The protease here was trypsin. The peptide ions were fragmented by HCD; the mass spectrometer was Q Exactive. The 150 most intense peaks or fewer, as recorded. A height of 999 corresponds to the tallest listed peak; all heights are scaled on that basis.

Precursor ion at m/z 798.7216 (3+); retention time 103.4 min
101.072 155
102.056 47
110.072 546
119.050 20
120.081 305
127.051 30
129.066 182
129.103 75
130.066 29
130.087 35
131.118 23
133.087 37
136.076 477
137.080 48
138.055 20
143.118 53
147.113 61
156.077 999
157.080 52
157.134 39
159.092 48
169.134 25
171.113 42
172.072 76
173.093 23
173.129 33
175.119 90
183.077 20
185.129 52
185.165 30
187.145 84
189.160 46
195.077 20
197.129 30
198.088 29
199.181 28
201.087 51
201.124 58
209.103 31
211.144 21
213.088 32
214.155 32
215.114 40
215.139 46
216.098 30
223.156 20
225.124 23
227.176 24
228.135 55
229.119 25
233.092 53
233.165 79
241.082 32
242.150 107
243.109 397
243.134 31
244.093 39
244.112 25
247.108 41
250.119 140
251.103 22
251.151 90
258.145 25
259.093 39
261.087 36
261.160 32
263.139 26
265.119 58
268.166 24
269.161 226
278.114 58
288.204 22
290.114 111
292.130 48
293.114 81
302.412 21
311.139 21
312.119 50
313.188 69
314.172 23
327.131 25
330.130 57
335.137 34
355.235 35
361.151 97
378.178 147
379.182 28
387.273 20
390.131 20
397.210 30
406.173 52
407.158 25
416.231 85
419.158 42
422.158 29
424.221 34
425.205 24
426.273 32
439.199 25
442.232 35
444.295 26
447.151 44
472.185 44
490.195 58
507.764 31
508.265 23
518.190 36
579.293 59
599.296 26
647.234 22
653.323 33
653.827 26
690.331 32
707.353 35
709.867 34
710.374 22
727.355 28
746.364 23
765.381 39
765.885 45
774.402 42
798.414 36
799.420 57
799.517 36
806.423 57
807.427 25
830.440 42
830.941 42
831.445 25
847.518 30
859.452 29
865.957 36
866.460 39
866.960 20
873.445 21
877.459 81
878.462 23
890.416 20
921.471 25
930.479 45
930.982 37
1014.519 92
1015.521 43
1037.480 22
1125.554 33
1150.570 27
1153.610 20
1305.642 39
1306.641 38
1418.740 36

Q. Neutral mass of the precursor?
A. Take the m/z, subtract 1.00728, multiply what remains by 3, and you get 2393.143 Da.

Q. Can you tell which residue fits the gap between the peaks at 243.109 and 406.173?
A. The interval measures 163.064 and matches tyrosine (Y), residue mass 163.063.

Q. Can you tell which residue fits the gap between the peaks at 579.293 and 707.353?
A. gap=128.060; residue=glutamine (Q); residue mass=128.059

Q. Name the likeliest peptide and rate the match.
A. {"AGNYEEALQLYQHAVQYFLH": "high, 99%"}

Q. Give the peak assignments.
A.
156.077	y1
110.072	imm(H)
136.076	imm(Y)
243.109	b3
120.081	imm(F)
269.161	y2
129.066	b2
101.072	a2
378.178	a4
250.119	internal NY-CO
242.150	internal LQ
1014.519	y8
251.151	y2-H2O
416.231	y3
877.459	y7
293.114	internal YE
233.165	internal FL-CO
172.072	internal GN
313.188	internal ALQ
579.293	y4
278.114	internal NY
265.119	internal YE-CO
330.130	internal EEA
806.423	y6
228.135	internal VQ
143.118	internal AV-CO
185.129	internal AL
406.173	b4
157.080	y1 M+1
201.087	internal EA
312.119	internal EEA-H2O
292.130	internal YQ
137.080	imm(Y) M+1
102.056	imm(E)
765.885	y12-NH3++ M+1
930.479	y15++
1015.521	y8 M+1
830.440	y13++
830.941	y13++ M+1
171.113	internal AV
215.114	a3
765.381	y12-NH3++
259.093	internal EE
866.460	y14++ M+1
157.134	internal AL-CO
1305.642	y10
1306.641	y10 M+1
930.982	y15++ M+1
518.190	b5-NH3
865.957	y14++
707.353	y5
355.235	internal LQL
442.232	internal EALQ
424.221	internal YFL
709.867	y11++
335.137	internal GNY
1125.554	y9-NH3
653.323	y10++
261.160	internal FL
690.331	y5-NH3
241.082	internal EE-H2O
426.273	internal ALQL
214.155	internal LQ-CO
507.764	y8++
209.103	internal HA
422.158	internal YEE
379.182	a4 M+1
653.827	y10++ M+1
831.445	y13++ M+2
439.199	internal QYF
921.471	y15-H2O++
244.112	b3 M+1
807.427	y6 M+1
407.158	internal NYE
508.265	y8++ M+1
173.093	internal EA-CO
878.462	y7 M+1
314.172	internal EAL
710.374	y11++ M+1
647.234	b6-NH3
311.139	internal YF
183.077	internal EA-H2O
866.960	y14++ M+2

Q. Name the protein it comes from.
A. Vacuolar protein sorting-associated protein 4B (VPS4B, O75351), residues 24 to 43.

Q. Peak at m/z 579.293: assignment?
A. m/z: 579.293 | Ion: y4 | Description: the last 4 residues (YFLH), charge 1+